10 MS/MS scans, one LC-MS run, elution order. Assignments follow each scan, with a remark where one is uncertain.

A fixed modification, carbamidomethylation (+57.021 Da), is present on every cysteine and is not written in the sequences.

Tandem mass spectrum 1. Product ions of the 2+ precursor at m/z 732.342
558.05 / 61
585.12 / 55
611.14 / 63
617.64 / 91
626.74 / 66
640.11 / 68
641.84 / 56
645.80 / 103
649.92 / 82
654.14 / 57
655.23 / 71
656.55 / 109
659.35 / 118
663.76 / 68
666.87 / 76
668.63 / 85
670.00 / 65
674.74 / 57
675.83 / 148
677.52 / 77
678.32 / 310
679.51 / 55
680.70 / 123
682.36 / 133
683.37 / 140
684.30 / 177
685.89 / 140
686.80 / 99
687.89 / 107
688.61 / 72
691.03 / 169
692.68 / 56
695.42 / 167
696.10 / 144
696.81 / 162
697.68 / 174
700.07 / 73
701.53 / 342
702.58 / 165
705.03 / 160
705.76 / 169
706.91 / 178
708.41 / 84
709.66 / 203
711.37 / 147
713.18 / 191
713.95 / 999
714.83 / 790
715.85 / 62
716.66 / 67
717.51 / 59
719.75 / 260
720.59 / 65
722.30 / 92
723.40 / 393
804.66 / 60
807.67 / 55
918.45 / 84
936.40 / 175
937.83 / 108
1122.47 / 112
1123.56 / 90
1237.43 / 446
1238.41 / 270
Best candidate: LIDGEEESLESDK
Confidence: 90%
Could also be: none in contention
Elemental formula: C60H98N14O28
Monoisotopic mass: 1462.6675 Da
Bonds covered: 5 of 12
What each peak is: y12^2 at 675.83, y6 at 678.32, y6 isotope at 679.51, precursor-H2O^2 at 723.40, y8 at 936.40, y10 at 1122.47, y10 isotope at 1123.56, y11 at 1237.43, y11 isotope at 1238.41

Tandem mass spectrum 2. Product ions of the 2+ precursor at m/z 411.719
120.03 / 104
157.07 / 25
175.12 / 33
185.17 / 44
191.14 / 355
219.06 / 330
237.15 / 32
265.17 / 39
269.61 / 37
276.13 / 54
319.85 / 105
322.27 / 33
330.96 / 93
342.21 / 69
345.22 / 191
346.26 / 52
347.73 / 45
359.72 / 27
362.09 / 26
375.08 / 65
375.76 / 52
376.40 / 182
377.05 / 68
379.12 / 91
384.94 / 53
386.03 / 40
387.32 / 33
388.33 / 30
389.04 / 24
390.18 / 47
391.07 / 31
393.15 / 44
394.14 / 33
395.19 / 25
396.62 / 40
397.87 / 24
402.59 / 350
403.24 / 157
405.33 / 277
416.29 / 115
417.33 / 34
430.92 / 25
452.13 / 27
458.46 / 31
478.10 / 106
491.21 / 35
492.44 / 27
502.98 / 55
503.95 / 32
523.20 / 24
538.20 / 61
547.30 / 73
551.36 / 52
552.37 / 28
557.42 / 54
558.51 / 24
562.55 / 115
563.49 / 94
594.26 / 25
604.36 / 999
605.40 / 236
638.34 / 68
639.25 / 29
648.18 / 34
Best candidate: AFGMAGIR
Confidence: 99%
Could also be: none in contention
Elemental formula: C36H59N11O9S
Monoisotopic mass: 821.4218 Da
Bonds covered: 6 of 7
What each peak is: F immonium at 120.03, y1-H2O at 157.07, y1 at 175.12, a2 at 191.14, b2 at 219.06, b3 at 276.13, y3 at 345.22, y7^2 at 376.40, precursor-H2O^2 at 402.59, y4 at 416.29, y4 isotope at 417.33, b5 at 478.10, y5 at 547.30, y6 at 604.36, y6 isotope at 605.40

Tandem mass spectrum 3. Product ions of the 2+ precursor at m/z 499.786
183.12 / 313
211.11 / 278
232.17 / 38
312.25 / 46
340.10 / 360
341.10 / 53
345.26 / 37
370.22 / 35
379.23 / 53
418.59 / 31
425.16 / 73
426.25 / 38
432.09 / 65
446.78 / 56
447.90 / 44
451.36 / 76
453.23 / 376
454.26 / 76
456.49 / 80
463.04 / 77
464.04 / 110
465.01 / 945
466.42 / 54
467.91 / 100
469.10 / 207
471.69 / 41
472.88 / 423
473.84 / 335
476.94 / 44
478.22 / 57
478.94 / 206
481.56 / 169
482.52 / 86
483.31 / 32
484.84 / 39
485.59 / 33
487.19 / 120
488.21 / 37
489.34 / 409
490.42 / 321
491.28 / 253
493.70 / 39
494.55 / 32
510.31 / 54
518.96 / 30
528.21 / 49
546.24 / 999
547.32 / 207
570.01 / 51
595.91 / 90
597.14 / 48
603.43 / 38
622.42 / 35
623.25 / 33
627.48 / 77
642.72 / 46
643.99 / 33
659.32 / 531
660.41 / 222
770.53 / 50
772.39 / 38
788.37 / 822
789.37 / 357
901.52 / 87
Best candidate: PLELGGSLGR
Confidence: 90%
Could also be: none in contention
Elemental formula: C43H75N13O14
Monoisotopic mass: 997.5556 Da
Bonds covered: 8 of 9
What each peak is: a2 at 183.12, b2 at 211.11, y2 at 232.17, a3 at 312.25, b3 at 340.10, y3 at 345.26, a4 at 425.16, y4 at 432.09, b4 at 453.23, b4 isotope at 454.26, y5 at 489.34, b5 at 510.31, y6-H2O at 528.21, y6 at 546.24, y6 isotope at 547.32, y7 at 659.32, y7 isotope at 660.41, y8 at 788.37, y8 isotope at 789.37, y9 at 901.52

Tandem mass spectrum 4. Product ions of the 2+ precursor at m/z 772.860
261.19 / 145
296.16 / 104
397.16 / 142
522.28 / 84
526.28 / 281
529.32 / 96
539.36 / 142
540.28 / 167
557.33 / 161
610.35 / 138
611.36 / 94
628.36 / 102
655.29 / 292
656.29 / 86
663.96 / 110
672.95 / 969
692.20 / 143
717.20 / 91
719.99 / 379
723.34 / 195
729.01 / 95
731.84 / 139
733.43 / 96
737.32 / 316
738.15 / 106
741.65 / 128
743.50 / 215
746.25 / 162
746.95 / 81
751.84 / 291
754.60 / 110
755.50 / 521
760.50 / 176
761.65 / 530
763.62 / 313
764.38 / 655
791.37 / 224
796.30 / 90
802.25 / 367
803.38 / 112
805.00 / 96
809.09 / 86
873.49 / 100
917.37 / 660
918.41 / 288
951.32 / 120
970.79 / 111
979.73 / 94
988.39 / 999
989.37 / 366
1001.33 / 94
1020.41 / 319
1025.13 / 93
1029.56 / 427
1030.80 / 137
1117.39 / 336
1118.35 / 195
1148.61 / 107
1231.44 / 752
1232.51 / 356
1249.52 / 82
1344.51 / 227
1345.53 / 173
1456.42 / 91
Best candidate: VTINEADFEESYK
Confidence: 99%
Could also be: none in contention
Elemental formula: C68H101N15O26
Monoisotopic mass: 1543.7042 Da
Bonds covered: 10 of 12
From protein: Band 7 domain-containing protein (B2M23_00160, A0AAC9W0M6)
Residues: 209-221
What each peak is: b3-H2O at 296.16, y3 at 397.16, y4 at 526.28, a5 at 529.32, b5-NH3 at 540.28, b5 at 557.33, b6-H2O at 610.35, b6 at 628.36, y5 at 655.29, y5 isotope at 656.29, y11^2 at 672.95, y12^2 at 723.34, precursor-H2O^2 at 763.62, y6 at 802.25, y6 isotope at 803.38, y7 at 917.37, y7 isotope at 918.41, y8 at 988.39, y8 isotope at 989.37, b9-H2O at 1001.33, y9 at 1117.39, y9 isotope at 1118.35, b10 at 1148.61, y10 at 1231.44, y10 isotope at 1232.51, y11 at 1344.51, y11 isotope at 1345.53

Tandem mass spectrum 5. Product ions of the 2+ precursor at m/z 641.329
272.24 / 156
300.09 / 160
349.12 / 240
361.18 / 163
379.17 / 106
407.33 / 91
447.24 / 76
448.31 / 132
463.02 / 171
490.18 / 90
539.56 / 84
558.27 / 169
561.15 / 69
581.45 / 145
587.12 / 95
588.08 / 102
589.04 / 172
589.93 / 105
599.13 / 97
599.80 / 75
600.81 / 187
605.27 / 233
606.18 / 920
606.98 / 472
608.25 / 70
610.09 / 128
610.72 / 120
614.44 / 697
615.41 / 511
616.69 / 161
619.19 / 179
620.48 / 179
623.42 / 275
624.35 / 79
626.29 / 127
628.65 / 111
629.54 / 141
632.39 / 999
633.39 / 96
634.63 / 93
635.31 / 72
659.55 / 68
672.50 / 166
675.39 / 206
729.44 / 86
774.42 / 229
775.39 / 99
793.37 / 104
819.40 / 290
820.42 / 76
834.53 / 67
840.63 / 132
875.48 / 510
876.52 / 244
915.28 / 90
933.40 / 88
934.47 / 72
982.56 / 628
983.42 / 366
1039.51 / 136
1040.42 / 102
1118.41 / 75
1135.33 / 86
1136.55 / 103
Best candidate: ADGYTVNLVAMK
Confidence: 99%
Could also be: none in contention
Elemental formula: C56H92N14O18S
Monoisotopic mass: 1280.6435 Da
Bonds covered: 6 of 11
What each peak is: y3 at 349.12, a4 at 379.17, y4 at 448.31, b5-H2O at 490.18, y11^2 at 606.18, precursor-H2O^2 at 632.39, y6 at 675.39, y7 at 774.42, y7 isotope at 775.39, b8 at 834.53, y8 at 875.48, y8 isotope at 876.52, b9 at 933.40, b11-NH3 at 1118.41

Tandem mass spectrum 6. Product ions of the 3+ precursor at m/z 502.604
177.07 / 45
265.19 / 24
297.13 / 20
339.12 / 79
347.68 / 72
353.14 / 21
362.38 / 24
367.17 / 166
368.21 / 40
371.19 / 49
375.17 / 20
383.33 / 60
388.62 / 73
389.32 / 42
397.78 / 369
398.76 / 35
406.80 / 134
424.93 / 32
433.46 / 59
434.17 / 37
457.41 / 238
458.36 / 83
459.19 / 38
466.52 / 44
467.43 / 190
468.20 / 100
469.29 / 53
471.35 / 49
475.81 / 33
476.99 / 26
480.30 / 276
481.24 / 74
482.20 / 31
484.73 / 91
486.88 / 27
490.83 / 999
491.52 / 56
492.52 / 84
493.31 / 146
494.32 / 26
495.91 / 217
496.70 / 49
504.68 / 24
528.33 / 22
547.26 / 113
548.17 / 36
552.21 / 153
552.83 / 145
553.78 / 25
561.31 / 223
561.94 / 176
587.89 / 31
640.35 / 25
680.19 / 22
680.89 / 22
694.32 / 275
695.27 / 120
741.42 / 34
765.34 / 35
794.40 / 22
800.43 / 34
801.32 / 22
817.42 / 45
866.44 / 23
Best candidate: EAALIAATAFNTNAK
Confidence: 99%
Could also be: none in contention
Elemental formula: C66H108N18O22
Monoisotopic mass: 1504.7886 Da
Bonds covered: 5 of 14
From protein: CRISPR-associated protein (B2M23_03890, A0AAC9QSA5)
Residues: 211-225
What each peak is: b4-H2O at 367.17, b4-H2O isotope at 368.21, y7^2 at 383.33, b9-H2O^2 at 397.78, b9^2 at 406.80, b10^2 or b5-H2O at 480.30, y10-H2O^2 at 495.91, y5 at 547.26, y5 isotope at 548.17, y11^2 at 561.31, b7 at 640.35, y6 at 694.32, y6 isotope at 695.27, b8 at 741.42, y7 at 765.34, y8 at 866.44

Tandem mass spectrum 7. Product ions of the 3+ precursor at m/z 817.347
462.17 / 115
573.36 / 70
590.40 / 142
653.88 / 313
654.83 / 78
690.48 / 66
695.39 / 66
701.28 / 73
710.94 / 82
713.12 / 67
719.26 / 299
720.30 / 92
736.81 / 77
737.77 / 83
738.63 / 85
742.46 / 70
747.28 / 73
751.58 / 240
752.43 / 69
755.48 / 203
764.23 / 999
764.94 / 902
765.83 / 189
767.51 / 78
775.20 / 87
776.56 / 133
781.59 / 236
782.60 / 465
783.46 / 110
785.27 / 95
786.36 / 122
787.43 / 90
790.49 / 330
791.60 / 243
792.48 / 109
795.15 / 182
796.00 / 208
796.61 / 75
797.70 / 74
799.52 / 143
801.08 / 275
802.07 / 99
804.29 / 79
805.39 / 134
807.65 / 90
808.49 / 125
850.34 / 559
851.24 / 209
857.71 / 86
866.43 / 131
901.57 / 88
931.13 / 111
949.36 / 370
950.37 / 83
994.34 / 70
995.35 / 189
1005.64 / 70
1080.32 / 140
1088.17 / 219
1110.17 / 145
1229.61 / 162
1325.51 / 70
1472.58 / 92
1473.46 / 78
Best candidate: FKPWGSDTYCGAMVMEQDDGR
Confidence: 90%
Could also be: none in contention
Elemental formula: C104H152N28O35S3
Monoisotopic mass: 2449.0137 Da
Bonds covered: 8 of 20
What each peak is: y4 at 462.17, y6-H2O at 701.28, y6 at 719.26, y6 isotope at 720.30, b13-H2O^2 at 742.46, b13^2 at 751.58, b14^2 at 801.08, y7 at 850.34, y7 isotope at 851.24, b15^2 at 866.43, b16^2 at 931.13, y8 at 949.36, y8 isotope at 950.37, b17^2 at 995.35, y9 at 1080.32, y19^2 at 1088.17, b19^2 at 1110.17

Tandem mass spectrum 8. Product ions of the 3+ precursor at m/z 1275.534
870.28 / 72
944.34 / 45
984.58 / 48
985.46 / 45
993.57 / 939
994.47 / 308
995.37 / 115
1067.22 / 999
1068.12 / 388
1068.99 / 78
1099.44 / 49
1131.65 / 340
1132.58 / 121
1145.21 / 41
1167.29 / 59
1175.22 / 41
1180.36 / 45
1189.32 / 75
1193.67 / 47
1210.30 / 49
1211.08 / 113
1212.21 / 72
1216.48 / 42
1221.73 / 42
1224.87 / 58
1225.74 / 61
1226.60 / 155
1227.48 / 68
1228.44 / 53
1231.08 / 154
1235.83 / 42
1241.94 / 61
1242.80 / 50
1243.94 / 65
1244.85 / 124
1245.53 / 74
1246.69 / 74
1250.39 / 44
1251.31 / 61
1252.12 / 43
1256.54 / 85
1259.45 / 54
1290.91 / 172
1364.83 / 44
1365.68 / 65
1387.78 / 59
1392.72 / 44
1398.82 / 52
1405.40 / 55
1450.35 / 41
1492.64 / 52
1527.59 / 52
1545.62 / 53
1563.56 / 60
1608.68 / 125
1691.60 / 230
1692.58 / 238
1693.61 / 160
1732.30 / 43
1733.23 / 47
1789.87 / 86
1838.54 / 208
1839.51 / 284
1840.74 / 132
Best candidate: no peptide assigned

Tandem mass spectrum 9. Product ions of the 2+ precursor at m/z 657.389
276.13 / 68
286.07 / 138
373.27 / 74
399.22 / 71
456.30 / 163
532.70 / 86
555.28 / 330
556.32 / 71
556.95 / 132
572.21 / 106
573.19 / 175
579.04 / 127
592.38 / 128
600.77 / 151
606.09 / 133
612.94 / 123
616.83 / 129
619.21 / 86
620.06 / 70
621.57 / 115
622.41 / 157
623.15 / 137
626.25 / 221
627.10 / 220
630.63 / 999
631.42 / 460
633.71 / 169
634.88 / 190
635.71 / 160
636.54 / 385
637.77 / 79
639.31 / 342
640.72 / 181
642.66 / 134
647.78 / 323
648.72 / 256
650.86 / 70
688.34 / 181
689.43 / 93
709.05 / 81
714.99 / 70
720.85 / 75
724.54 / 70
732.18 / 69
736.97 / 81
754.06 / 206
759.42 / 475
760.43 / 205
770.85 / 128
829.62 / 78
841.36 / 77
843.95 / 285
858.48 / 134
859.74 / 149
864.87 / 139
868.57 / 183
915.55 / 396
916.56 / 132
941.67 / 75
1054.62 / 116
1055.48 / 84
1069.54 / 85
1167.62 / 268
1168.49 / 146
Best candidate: none found

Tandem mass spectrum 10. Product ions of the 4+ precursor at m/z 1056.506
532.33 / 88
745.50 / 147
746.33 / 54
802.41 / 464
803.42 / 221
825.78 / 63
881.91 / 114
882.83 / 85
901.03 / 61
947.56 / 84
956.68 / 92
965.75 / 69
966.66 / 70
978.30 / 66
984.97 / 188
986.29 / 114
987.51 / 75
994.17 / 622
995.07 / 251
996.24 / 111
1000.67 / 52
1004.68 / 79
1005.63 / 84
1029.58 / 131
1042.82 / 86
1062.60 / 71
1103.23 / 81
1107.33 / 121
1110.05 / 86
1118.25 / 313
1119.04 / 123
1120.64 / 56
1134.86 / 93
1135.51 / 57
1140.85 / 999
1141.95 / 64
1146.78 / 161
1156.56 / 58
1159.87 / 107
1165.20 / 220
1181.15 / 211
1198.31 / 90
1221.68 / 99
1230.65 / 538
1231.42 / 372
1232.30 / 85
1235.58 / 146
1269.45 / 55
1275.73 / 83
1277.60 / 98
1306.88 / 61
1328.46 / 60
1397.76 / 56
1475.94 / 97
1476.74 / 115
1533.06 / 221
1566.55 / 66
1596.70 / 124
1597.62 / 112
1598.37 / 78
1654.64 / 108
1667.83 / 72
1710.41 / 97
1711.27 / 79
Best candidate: no confident match

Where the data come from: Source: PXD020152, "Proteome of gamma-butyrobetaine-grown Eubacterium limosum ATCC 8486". Sample origin: Eubacterium limosum. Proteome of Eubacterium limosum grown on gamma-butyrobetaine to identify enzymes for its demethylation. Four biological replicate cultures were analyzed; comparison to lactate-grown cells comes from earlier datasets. Cells lysed (RIPA, urea/thiourea), TCA precipitated, reduced, alkylated, trypsin digested; online 2D LC (high-pH C18 in 8 fractions, then low-pH C18) on Orbitrap Fusion, data-dependent MS/MS. The digesting enzyme was trypsin. Acquisition instrument: Orbitrap Fusion. Expect fragment mass errors of up to 0.5 m/z.